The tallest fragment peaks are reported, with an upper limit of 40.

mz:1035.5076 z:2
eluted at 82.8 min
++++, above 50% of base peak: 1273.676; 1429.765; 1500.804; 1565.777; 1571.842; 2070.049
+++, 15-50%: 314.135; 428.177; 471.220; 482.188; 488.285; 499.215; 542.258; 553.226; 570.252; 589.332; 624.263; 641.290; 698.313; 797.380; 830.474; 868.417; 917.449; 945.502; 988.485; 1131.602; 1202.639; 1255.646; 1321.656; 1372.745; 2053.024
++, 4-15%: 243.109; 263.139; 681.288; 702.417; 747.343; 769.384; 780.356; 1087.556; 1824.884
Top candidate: VYNQPFSFVAGIYDNHAK [0.90]
Mods: none
Monoisotopic mass: 2069.0007 Da
Intensity explained: 13%
Bond coverage: 7 of 17
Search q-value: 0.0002
Protein: Factor H binding protein-like C-terminal domain-containing protein (NCTC10529_01327, A0AAX2J5H2)
Protein positions: 180-197
Fragment annotation:
747.343	y6+
917.449	y8+
988.485	y9+
1087.556	y10+
1321.656	y12+
1565.777	y14+
263.139	b2+

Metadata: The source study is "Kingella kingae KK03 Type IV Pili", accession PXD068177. Organism(s): Kingella kingae PYKK081. Experimental condition: strain: KK03; genotype: wild type; material: purified type IV pili; medium: chocolate agar. Protease for the digest: trypsin. Measurements were performed with Orbitrap Exploris 480 as the instrument.